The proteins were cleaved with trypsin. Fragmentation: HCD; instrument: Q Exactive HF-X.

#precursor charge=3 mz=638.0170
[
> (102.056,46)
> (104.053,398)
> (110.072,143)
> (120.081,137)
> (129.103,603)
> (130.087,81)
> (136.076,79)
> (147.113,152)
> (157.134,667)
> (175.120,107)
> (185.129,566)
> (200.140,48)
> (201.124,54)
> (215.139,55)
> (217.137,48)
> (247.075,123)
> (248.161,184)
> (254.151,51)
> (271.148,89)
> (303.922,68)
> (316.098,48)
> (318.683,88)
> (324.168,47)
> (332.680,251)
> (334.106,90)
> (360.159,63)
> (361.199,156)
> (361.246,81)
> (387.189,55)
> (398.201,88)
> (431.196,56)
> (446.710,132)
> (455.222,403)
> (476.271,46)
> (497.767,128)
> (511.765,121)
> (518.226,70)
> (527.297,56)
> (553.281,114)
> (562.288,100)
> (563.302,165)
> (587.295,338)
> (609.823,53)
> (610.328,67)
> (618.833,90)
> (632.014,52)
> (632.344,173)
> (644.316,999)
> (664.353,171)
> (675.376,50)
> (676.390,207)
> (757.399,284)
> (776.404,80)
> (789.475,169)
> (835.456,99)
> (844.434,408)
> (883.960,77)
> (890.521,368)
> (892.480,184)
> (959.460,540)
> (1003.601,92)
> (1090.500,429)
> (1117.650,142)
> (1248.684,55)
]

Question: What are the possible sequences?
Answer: KNGGLGHMNITLLSDITK
Assignment confidence: secure
Competing matches: none

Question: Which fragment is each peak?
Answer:
ion	m/z
y1-H2O	129.10
b9++	455.22
Imm-M	104.05
y8	890.52
b7++	332.68
y6	676.39
y2	248.16
y17++	892.48
p-NH3+++	632.34
b7	664.35
y7	789.48
y5	563.30
y1	147.11
Imm-H	110.07
y10	1117.65
b9-NH3++	446.71
b10++	511.77
b11-H2O++	553.28
b11++	562.29
y16++	835.46
y9	1003.60
b12++	618.83
b8++	398.20
y1-NH3	130.09
y3	361.25
b15++	776.40
y17-NH3++	883.96
b12-H2O++ isotope	610.33
b6	527.30
y11	1248.68
IT internal	215.14
LS internal	201.12
b12-H2O++	609.82
p-H2O+++	632.01
b13++	675.38
b7-NH3++	324.17
y4	476.27
Probable co-eluting peptide: ALMDSLGPEWR, charge 2, m/z 637.81; its peaks: y1 175.12, b2 185.13, y2 361.20, b4 431.20, b5 518.23, y4 587.30, y5 644.32, y6 757.40, y7 844.43, y8 959.46, y9 1090.50